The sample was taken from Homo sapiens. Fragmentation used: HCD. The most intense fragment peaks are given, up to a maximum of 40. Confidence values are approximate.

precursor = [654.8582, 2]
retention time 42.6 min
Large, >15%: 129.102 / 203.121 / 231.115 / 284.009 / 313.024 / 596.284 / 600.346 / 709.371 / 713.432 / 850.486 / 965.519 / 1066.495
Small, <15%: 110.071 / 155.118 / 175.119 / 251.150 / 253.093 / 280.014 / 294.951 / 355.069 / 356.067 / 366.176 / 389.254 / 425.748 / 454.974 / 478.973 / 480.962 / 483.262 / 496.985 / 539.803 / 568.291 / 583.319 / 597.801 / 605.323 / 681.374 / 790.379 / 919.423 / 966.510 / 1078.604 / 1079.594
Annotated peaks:
600.346 y5
965.519 y8
713.432 y6
596.284 b5
850.486 y7
203.121 a2
231.115 b2
709.371 b6
605.323 y10(2+)
366.176 IDH internal
539.803 y9(2+)
1078.604 y9
425.748 y7(2+)
175.119 y1
568.291 a5
483.262 y8(2+)
110.071 H immonium
681.374 a6
253.093 DH internal
583.319 y5-NH3
251.150 HI internal
389.254 y3
Peptide: VMIDHIPNTIR (0.99)
Modified residues: none; Precursor error: -0.1 ppm; Matched intensity: 68%; Cleavages seen: 8 of 10; Protein match: tRNA (32-2'-O)-methyltransferase regulator THADA (THADA, Q6YHU6); Position in protein: 1374-1384; Observed mass: 1307.702 Da; Order not fixed by the main ion series: P7-N8, T9-I10